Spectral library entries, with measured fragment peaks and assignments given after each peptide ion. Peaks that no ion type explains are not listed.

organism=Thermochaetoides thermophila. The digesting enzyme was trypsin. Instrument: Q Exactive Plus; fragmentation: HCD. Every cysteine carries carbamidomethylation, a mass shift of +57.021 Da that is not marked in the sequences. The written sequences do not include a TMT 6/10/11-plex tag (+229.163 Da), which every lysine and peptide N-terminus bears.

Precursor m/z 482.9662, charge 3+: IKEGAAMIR
(158.092 107) = y1-NH3
(175.118 574) = y1
(230.170 413) = cleaved tag
(271.175 87) = y2-NH3
(315.259 88) = a1
(343.253 117) = b1
(350.759 67) = b2++
(415.280 164) = b3++
(443.791 77) = b4++
(479.310 335) = b5++
(490.281 61) = y4
(514.827 999) = b6++
(552.822 336) = y8++
(580.348 723) = b7++
(618.338 264) = y6
(636.887 189) = b8++
(747.381 107) = y7
Certainty: very high, 99%